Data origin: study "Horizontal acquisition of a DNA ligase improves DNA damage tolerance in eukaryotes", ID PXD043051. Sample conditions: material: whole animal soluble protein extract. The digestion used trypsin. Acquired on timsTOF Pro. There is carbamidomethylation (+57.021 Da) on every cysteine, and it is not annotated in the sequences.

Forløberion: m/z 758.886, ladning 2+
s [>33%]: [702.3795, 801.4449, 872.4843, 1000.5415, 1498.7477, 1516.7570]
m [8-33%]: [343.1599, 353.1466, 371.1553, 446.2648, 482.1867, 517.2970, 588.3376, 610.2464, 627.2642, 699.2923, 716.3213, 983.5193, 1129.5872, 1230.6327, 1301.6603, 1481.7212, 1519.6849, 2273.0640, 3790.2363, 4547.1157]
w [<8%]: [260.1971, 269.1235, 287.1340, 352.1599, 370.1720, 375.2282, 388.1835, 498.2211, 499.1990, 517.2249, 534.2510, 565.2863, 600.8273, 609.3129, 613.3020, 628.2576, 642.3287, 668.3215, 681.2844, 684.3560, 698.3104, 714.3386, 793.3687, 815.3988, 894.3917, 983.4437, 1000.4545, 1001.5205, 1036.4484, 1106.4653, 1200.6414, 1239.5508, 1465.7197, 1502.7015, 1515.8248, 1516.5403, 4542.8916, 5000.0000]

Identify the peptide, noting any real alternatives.
* QSATEQAVNAAADLK, probability 0.99

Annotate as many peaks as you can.
260.1971 y2+; 375.2282 y3+; 446.2648 y4+; 517.2970 y5+; 588.3376 y6+; 702.3795 y7+; 801.4449 y8+; 872.4843 y9+; 1000.5415 y10+; 1129.5872 y11+; 1230.6327 y12+; 1301.6603 y13+; 287.1340 b3+; 388.1835 b4+; 517.2249 b5+; 716.3213 b7+; 815.3988 b8+; 1000.4545 b10+; 983.5193 y10-NH3+; 642.3287 y13-H2O++; 269.1235 b3-H2O+; 370.1720 b4-H2O+; 371.1553 b4-NH3+; 627.2642 b6-H2O+; 628.2576 b6-NH3+; 698.3104 b7-H2O+; 699.2923 b7-NH3+; 983.4437 b10-NH3+; 1239.5508 b13-H2O+; 1516.7570 precursor+

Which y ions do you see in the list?
y2, y3, y4, y5, y6, y7, y8, y9, y10, y11, y12 and y13.

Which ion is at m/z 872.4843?
m/z 872.4843 is labelled y9+, which refers to the last 9 residues (AVNAAADLK), charge 1+.

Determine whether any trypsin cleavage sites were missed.
Count: 0.

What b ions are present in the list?
b3, b4, b5, b7, b8 and b10.